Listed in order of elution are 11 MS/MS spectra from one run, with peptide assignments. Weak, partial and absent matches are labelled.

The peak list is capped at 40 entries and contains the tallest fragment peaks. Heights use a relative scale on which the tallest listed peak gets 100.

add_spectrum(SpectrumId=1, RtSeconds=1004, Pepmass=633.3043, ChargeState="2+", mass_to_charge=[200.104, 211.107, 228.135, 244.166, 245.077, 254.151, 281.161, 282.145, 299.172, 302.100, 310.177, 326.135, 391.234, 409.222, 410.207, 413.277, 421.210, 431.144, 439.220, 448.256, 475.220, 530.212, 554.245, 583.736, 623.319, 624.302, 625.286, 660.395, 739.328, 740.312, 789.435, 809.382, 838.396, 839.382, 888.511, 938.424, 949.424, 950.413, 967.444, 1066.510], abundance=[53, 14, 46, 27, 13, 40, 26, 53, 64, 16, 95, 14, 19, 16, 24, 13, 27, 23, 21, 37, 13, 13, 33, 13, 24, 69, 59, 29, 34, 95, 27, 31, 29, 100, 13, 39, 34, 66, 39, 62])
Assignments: b2 (200.10), internal VQ (228.14), internal N[Deamidated]E (245.08), b3-H2O (281.16), b3-NH3 (282.15), b3 (299.17), internal N[Deamidated]AN[Deamidated] (302.10), y2 (310.18), b4-H2O (409.22), b4-NH3 (410.21), y3-H2O (421.21), internal N[Deamidated]AN[Deamidated]E (431.14), y3 (439.22), y8-H2O²⁺ (475.22), y4 (554.25), b6-H2O (623.32), parent-H2O²⁺ (624.30), y5 (625.29), y6 (740.31), b8-H2O (809.38), y7 (839.38), b9-H2O (938.42), y8-H2O (949.42), y8-NH3 (950.41), y8 (967.44), y9 (1066.51)
First choice: QAVQVN[Deamidated]AN[Deamidated]EYK [0.99]
Formula: C54H84N14O21
Explained intensity: 78%
Protein match: Apolipophorin isoform X1 (LOC113521068, A0A6J1X726)

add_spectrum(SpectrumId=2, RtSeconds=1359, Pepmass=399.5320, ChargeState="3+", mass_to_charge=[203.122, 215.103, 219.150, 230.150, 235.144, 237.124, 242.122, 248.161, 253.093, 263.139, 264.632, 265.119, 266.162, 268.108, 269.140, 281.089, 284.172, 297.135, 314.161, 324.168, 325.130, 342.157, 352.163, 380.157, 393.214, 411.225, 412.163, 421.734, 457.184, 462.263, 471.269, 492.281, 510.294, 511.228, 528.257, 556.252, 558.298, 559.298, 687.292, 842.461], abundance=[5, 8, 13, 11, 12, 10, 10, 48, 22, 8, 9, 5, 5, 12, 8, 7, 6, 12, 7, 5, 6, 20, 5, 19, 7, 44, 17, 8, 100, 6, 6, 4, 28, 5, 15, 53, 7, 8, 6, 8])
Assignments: internal DV (215.10), y2-H2O (230.15), internal VY-CO (235.14), internal YT-CO (237.12), y2 (248.16), internal VY (263.14), internal YT (265.12), a2 (314.16), b2 (342.16), y3-H2O (393.21), y3 (411.23), b3 (457.18), y4-H2O (492.28), y4 (510.29), a4 (528.26), b4 (556.25), b5 (687.29)
First choice: FH[Carbamidomethyl]DVMVYTK [0.45]; alternatively [Carbamidomethyl]-FHDVMVYTK [0.30]

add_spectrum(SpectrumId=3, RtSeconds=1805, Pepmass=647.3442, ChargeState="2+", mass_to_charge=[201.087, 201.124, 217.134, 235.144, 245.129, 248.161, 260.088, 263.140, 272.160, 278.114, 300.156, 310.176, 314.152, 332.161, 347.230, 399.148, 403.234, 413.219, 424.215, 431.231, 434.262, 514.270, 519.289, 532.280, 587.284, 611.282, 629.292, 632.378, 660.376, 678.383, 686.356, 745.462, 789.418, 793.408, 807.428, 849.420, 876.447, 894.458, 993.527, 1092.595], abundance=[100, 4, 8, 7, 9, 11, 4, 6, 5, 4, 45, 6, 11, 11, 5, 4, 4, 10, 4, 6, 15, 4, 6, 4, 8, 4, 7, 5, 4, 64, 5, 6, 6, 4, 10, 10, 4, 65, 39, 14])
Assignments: b2 (201.09), internal VT (201.12), internal PF-CO (217.13), internal PF (245.13), y2 (248.16), a3 (272.16), b3 (300.16), internal PFS-H2O (314.15), internal PFS (332.16), y3 (347.23), internal PFSV (431.23), y4 (434.26), internal PFSVT (532.28), y6-H2O (660.38), y6 (678.38), y7-H2O (789.42), y7 (807.43), y8-H2O (876.45), y8 (894.46), y9 (993.53), y10 (1092.60)
First choice: AEVVSEPFSVTK isolated at M+1 [0.99]
Formula: C58H93N13O20
Explained intensity: 80%
Protein match: Peptidyl-prolyl cis-trans isomerase (LOC113521595, A0A6J1X7S0)

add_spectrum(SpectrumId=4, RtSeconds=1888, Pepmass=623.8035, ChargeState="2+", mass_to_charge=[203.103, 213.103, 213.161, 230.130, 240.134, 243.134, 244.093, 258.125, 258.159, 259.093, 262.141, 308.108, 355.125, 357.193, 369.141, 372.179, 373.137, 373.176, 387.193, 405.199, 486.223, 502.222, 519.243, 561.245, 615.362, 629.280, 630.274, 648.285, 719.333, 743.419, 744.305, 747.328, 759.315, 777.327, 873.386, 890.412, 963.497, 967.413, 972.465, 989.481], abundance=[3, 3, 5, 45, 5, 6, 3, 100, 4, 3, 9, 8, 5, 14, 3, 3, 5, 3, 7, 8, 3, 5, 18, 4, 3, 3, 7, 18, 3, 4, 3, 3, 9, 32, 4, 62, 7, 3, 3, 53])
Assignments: internal VL (213.16), a2 (230.13), internal LE (243.13), internal EN (244.09), b2 (258.13), internal EE (259.09), y2 (262.14), internal EEN-H2O (355.13), b3 (357.19), internal LEE (372.18), internal EEN (373.14), y3 (405.20), internal LEEN (486.22), y4 (519.24), y5-H2O (630.27), y5 (648.29), y6-H2O (759.32), y6 (777.33), y7-NH3 (873.39), y7 (890.41), y8 (989.48)
First choice: AWVLEENE[Methyl]DK [0.85]
Formula: C55H83N13O20
Explained intensity: 84%
Protein match: Basic juvenile hormone-suppressible protein 1 (LOC113509921, A0A6J1WF64)

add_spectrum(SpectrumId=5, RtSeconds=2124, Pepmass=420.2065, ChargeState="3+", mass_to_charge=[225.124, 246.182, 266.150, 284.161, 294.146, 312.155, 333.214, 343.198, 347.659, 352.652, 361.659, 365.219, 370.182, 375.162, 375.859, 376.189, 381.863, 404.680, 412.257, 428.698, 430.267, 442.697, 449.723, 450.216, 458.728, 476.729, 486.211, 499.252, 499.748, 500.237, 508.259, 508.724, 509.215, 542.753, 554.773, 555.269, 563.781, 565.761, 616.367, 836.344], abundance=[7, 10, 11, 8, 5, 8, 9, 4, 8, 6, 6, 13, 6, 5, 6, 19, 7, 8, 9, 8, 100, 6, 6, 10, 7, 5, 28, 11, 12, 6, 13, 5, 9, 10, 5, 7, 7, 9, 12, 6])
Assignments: y5²⁺ (352.65), y9³⁺ (381.86), y7-H2O²⁺ (449.72), y7-NH3²⁺ (450.22), y7²⁺ (458.73), y8-H2O²⁺ (499.25), y8-NH3²⁺ (499.75), y8²⁺ (508.26), y9-NH3²⁺ (563.78), b7 (836.34)
First choice: DQVIVENYIK + a calcium ion in place of two protons (+37.947 Da) (site open) [0.35]

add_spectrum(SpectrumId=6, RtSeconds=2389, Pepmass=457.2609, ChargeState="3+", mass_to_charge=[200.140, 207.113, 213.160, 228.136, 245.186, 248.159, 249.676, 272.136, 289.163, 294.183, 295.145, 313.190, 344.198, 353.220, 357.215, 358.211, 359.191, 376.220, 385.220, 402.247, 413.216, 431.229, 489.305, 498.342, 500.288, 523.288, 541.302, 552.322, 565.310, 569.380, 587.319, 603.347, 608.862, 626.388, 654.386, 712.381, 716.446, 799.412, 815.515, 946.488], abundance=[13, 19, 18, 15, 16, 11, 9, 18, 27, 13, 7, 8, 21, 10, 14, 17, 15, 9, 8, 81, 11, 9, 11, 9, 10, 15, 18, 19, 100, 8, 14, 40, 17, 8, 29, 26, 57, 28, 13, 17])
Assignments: internal LN-CO (200.14), internal LN (228.14), y2-NH3 (272.14), y2 (289.16), internal PVF (344.20), y3-NH3 (385.22), y3 (402.25), internal PVFS (431.23), b9²⁺ (541.30), y4 (565.31), y5 (712.38), y6 (799.41), y7 (946.49)
First choice: VKPVFSFYLNR [0.99]
Formula: C67H100N16O15
Explained intensity: 47%
Protein match: Cathepsin D (LOC113509730, A0A6J1WFY8)

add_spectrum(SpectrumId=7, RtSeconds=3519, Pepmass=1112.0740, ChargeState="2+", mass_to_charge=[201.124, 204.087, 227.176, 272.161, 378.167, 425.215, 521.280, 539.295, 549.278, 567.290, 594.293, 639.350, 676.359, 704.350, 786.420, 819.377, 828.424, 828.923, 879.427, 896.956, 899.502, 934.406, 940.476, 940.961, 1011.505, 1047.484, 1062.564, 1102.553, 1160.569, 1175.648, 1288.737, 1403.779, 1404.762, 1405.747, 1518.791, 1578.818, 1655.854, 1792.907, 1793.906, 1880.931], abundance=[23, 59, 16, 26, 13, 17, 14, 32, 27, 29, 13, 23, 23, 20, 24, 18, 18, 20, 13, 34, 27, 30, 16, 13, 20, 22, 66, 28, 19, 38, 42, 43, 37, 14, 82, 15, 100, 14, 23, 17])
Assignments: b2 (201.12), internal LI (227.18), b3 (272.16), y3 (425.22), y4-NH3 (521.28), a6 (539.30), b6-H2O (549.28), b6 (567.29), y5 (639.35), a7 (676.36), b7 (704.35), y6 (786.42), b8 (819.38), y13²⁺ (828.42), y13²⁺ M+1 (828.92), y14²⁺ (896.96), y7 (899.50), b9 (934.41), y15²⁺ (940.48), y17²⁺ (1011.51), b10 (1047.48), y8 (1062.56), parent-H2O²⁺ (1102.55), b11 (1160.57), y9 (1175.65), y10 (1288.74), y12 (1518.79), y13 (1655.85), y14 (1792.91), y14 M+1 (1793.91)
First choice: SIAASHHDDLIYLFTLSYR isolated at M+1 [0.99]
Formula: C102H152N26O30
Explained intensity: 79%
Protein match: Carboxylic ester hydrolase (LOC113509382, A0ABM3MDG1)

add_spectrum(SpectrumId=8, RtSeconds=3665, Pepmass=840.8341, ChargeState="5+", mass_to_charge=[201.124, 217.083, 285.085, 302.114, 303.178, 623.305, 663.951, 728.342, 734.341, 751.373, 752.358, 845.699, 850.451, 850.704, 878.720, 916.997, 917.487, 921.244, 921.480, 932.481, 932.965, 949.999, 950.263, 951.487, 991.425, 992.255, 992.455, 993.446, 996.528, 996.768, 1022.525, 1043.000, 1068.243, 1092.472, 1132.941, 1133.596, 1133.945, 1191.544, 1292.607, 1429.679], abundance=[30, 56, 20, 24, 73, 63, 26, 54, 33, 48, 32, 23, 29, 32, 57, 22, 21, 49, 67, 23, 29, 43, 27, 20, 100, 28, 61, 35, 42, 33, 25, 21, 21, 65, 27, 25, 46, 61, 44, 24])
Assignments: b2 (217.08), y2 (303.18), y16-H2O²⁺ (932.97), y8 (991.43), y9 (1092.47), y29³⁺ (1132.94), y10 (1191.54), y11 (1292.61)
First choice: SEWDGLNPVHVQYLPRPVDLVIIQHTVTPTC[Carbamidomethyl]NTDQR isolated at M+2 [0.55]

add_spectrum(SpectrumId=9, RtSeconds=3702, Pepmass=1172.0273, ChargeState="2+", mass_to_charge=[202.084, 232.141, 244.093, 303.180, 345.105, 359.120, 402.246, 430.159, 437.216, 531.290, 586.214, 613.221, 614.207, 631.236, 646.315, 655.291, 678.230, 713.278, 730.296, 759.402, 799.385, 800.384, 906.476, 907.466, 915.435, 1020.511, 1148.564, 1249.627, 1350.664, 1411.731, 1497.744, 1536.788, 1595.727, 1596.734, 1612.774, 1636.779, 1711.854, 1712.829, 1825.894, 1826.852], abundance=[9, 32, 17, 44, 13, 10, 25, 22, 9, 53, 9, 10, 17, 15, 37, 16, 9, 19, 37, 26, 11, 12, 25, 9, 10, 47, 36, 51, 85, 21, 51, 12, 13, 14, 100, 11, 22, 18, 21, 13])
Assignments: internal SN (202.08), y2 (232.14), internal DQ (244.09), y3 (303.18), internal DQD (359.12), y4 (402.25), b4 (430.16), y5 (531.29), b6-H2O (613.22), b6-NH3 (614.21), b6 (631.24), y6 (646.32), b7-NH3 (713.28), b7 (730.30), y7 (759.40), y8 (906.48), y9 (1020.51), y10 (1148.56), y11 (1249.63), y12 (1350.66), y13 (1497.74), y14-NH3 (1595.73), y14-NH3 M+1 (1596.73), y14 (1612.77), y15 (1711.85), y16 (1825.89)
First choice: ADQDSNVDFTTQNFLDEVAGR isolated at M+1 [0.90]
Formula: C98H148N28O39
Explained intensity: 83%
Protein match: Carboxylesterase 5A isoform X1 (LOC113518862, A0A6J1WV80)

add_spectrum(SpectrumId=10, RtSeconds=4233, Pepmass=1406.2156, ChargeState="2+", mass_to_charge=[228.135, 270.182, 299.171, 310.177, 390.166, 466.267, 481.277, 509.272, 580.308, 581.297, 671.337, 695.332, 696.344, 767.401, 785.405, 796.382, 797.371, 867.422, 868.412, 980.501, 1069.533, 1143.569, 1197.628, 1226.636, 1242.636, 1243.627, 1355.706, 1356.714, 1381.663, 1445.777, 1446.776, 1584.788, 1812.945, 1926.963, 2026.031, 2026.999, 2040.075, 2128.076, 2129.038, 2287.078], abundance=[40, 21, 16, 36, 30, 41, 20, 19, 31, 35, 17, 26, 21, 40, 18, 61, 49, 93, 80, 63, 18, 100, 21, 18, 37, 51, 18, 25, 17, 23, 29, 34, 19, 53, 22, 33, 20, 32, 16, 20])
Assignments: b3 (228.14), internal LGQ (299.17), y2 (310.18), y4 (466.27), b6-NH3 (509.27), y5 (580.31), y6 (695.33), b9-H2O (767.40), b9 (785.41), y7 (796.38), y8 (867.42), y9 (980.50), y10 (1143.57), b13 (1226.64), y11 (1242.64), y12 (1355.71), y12 M+1 (1356.71), y14 (1584.79), b18-H2O (1812.95), y17 (1926.96), y18 (2026.03)
First choice: VAGLGQSATVDNLNDIVYLATDNGVYK isolated at M+1 [0.95]
Formula: C123H196N32O43
Explained intensity: 59%
Protein match: Uncharacterized protein LOC113523250 (LOC113523250, A0ABM3M901)

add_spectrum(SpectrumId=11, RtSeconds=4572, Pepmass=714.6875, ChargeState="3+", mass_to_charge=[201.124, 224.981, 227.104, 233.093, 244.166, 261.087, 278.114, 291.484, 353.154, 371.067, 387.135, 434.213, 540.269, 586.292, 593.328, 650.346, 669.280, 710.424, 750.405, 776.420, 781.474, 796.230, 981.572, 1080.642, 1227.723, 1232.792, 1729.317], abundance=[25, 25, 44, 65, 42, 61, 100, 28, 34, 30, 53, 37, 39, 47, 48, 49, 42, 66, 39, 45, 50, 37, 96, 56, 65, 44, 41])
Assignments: y2-NH3 (201.12), b2-NH3 (261.09), b2 (278.11), internal PEC[Carbamidomethyl] (387.14), y6 (710.42), y9 (981.57), y10 (1080.64), y11 (1227.72)
First choice: YNSPEC[Carbamidomethyl]YFVSLAHELLAK isolated at M+1 [0.90]
Formula: C98H145N23O29S
Explained intensity: 40%
Protein match: kynurenine--oxoglutarate transaminase (LOC113522496, A0A6J1X8L8)

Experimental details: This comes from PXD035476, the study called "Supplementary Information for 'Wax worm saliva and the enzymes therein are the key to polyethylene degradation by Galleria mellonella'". Species of origin: Galleria mellonella. The study asks whether wax worm (Galleria mellonella larva) saliva and its enzymes oxidize and depolymerize polyethylene. Saliva proteins were profiled by shotgun proteomics, and fractions from size exclusion and ion exchange chromatography were analysed to narrow down candidate oxidases. Sample details: material: saliva; time: larva; medium: beeswax. Cleaved with trypsin. The data come from Q Exactive HF.